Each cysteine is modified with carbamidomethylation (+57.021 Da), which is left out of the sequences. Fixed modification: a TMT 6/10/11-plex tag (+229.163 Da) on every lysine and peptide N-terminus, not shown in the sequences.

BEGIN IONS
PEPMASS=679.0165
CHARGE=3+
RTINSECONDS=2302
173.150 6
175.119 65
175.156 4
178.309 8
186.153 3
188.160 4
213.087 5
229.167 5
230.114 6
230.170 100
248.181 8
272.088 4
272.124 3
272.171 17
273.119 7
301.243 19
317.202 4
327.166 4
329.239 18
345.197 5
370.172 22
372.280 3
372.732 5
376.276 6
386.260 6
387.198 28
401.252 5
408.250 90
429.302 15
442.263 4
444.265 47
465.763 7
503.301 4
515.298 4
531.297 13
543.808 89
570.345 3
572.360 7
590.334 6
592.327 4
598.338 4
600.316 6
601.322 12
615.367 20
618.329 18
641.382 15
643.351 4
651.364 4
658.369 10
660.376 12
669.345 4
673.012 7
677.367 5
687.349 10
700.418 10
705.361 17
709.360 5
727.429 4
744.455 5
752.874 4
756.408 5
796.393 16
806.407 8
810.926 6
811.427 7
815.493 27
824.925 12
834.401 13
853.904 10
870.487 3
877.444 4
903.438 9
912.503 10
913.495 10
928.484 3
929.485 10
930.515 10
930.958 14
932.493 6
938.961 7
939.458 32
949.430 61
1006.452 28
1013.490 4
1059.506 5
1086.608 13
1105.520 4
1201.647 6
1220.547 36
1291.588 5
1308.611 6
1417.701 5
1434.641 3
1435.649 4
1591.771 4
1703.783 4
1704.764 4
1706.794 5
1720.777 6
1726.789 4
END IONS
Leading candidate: VDSSSEDGVDAKPDR
P(correct): 99%
PTMs: only the fixed ones
Monoisotopic mass: 2034.0271 Da
Error: +0.3 ppm
Explained intensity: 75%
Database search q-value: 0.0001
Protein match: Caspase-7 (Casp7, P97864)
Observed mass: 2034.028 Da
Order not shown by the fragments: P13-D14
Marked peaks: 230.170: tag ion | 408.250: y5++ | 543.808: y8++ | 175.119: y1+ | 949.430: b7+ | 444.265: b2+ | 1220.547: b10+ | 387.198: y3+ | 1006.452: b8+ | 815.493: y5+ | 370.172: y3-NH3+ | 301.243: a1+ | 329.239: b1+ | 618.329: b4+ | 705.361: b5+ | 796.393: y13++ | 641.382: internal DAKP | 429.302: internal AK | 930.958: b14++ | 531.297: b3+ | 834.401: b6+ | 1086.608: y8+ | 824.925: b12++ | 601.322: y9++ | 687.349: b5-H2O+ | 853.904: y14++ | 912.503: y6-H2O+ | 913.495: y6-NH3+ | 930.515: y6+ | 806.407: a6+ | 273.119: y2-NH3+ | 465.763: y6++ | 673.012: precursor-H2O+++ | 590.334: a4+ | 1201.647: y9+ | 600.316: b4-H2O+ | 1291.588: b11+ | 1417.701: y11+ | 1706.794: y14+ | 213.087: internal PD | 677.367: a5+ | 744.455: y4+ | 372.732: y4++ | 709.360: y11++ | 515.298: y7++ | 1105.520: b9+ | 727.429: y4-NH3+ | 1591.771: y13+ | 752.874: y12++ | 503.301: a3+ | 272.124: internal DGV | 570.345: internal KPD

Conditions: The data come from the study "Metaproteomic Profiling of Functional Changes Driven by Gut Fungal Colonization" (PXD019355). The biological material was derived from Mus musculus. Recorded for this sample: material: jejunal tissue. Digestion of the proteins employed trypsin. Measured on Orbitrap Fusion Lumos (HCD).